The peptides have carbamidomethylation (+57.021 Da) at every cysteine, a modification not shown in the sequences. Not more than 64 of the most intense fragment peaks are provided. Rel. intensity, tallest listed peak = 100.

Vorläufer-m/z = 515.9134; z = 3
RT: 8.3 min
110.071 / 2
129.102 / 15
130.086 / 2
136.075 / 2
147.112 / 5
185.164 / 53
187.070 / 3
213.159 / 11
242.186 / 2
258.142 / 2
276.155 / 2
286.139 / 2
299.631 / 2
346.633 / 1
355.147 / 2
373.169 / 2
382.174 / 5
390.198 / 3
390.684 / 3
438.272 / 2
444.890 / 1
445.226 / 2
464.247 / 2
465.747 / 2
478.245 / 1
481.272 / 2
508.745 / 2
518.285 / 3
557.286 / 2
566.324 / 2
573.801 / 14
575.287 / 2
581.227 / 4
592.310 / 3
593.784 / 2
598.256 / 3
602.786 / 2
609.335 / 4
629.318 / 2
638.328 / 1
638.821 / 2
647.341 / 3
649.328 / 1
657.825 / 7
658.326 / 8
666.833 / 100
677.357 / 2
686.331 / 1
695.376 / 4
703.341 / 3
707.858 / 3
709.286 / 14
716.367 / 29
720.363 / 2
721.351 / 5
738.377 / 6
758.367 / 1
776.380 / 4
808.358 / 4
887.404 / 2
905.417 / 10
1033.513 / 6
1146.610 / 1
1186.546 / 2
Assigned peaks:
y1-H2O+ 129.102
b6+ 709.286
y5+ 738.377
y1+ 147.112
y5-NH3+ 721.351
b7+ 808.358
y4+ 609.335
b5+ 581.227
y4-NH3+ 592.310
b6++ 355.147
y1-NH3+ 130.086
y5-H2O+ 720.363
y3+ 481.272
H immonium 110.071
y3-NH3+ 464.247
Y immonium 136.075
b6-NH3++ 346.633
Proposed peptide: AQHEDQVEQYK[Carbamyl]K (high)
Monoisotopic mass: 1544.7219 Da | Error: -2.3 ppm | Cleavages seen: 6 of 11 | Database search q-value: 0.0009 | Protein's organism: Homo sapiens | Stretches of unproven order: A1-D5, Y10-K11

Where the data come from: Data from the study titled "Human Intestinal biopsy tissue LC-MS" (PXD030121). The sample is from Homo sapiens. Recorded for this sample: material: colon biopsy tissue; clinical group: severe ulcerative colitis; treatment: none (no infliximab history). The protein sample was treated with trypsin for digestion. These are HCD spectra acquired on Orbitrap Exploris 480.